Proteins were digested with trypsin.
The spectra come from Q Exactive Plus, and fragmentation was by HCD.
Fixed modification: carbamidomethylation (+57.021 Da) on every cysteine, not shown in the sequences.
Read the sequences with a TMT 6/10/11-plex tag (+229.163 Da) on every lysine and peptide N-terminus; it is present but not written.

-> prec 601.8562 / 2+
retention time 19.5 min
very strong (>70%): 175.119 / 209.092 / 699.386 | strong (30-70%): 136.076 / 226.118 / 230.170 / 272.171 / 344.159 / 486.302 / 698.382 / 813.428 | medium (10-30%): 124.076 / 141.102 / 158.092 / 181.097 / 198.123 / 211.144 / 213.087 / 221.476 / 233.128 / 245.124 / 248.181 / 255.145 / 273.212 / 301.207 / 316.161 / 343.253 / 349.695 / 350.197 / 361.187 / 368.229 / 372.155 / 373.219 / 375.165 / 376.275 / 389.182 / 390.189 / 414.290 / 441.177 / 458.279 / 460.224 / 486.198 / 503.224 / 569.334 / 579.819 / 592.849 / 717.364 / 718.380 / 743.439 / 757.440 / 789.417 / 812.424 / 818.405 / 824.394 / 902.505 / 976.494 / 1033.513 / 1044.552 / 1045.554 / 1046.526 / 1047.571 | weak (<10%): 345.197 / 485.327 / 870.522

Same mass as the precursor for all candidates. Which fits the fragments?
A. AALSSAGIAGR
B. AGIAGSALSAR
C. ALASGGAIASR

Select C (ALASGGAIASR).

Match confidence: confident
Identified fragments:
158.092,y(1)-NH3+
175.119,y(1)+
230.170,cleaved tag
245.124,y(2)-NH3+
273.212,a(1)+
301.207,b(1)+
316.161,y(3)-NH3+
414.290,b(2)+
485.327,b(3)+
592.849,precursor-H2O++
718.380,y(8)+
757.440,b(7)+
789.417,y(9)+
870.522,b(8)+
902.505,y(10)+
Further peaks fit a co-eluting peptide: DDGTVTPLR (2+), giving b(2)+ 460.224, y(4)+ 486.302, b(5)+ 717.364, y(7)+ 743.439, b(6)+ 818.405